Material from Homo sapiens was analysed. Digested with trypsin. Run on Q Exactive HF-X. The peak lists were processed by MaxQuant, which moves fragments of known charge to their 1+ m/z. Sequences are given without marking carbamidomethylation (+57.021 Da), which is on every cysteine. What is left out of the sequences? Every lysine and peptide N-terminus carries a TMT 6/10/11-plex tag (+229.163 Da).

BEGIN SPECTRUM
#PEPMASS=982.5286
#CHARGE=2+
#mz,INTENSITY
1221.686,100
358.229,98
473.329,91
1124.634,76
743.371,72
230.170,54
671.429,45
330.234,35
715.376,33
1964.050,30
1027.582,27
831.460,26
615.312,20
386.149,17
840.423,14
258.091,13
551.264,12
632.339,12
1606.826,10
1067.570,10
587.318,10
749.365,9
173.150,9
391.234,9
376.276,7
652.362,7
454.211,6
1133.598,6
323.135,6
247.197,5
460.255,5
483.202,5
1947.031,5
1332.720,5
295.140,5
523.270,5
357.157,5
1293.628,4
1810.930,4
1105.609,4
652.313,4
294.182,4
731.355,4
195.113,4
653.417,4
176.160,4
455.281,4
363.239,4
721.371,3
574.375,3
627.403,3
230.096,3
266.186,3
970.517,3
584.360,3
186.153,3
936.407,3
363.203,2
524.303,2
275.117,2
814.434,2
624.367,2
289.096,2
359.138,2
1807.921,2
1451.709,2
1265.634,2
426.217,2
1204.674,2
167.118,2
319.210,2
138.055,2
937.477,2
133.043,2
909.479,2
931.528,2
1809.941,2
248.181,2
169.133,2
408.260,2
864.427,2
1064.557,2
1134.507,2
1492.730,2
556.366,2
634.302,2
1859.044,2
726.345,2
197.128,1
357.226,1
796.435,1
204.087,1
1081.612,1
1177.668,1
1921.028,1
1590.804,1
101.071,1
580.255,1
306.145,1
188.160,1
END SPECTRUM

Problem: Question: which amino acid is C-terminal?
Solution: K, lysine.

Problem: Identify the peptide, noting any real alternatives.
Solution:
#1 QPCQPPPVCPTPK: almost certain, 99%

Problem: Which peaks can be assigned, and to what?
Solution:
immonium Q	101.07
immonium C(cam)	133.04
int. PP-CO	167.12
int. PV-CO	169.13
int. PP	195.11
int. PV	197.13
int. PC-CO	230.10
intact tag	230.17
int. PC	258.09
int. CQ	289.10
int. PPV	294.18
a(1)	330.23
int. PVC	357.16
b(1)	358.23
int. CPT	359.14
y(1)	376.28
int. PCQ	386.15
int. PPPV	391.23
int. PPVC	454.21
b(2)	455.28
y(2)	473.33
int. PCQP	483.20
int. PPPVC	551.26
y(3)-H2O	556.37
y(3)	574.38
int. PCQPP	580.26
a(3)	587.32
b(3)	615.31
int. PPVCPT	652.31
y(4)-H2O	653.42
y(4)	671.43
a(4)	715.38
b(4)-NH3	726.35
b(4)	743.37
y(5)-NH3	814.43
y(5)	831.46
b(5)	840.42
a(6)	909.48
b(6)	937.48
y(7)	1027.58
a(8)	1105.61
y(8)	1124.63
b(8)	1133.60
y(9)	1221.69
a(9)	1265.63
b(9)	1293.63
y(10)-NH3	1332.72
y(12)	1606.83
prec	1964.05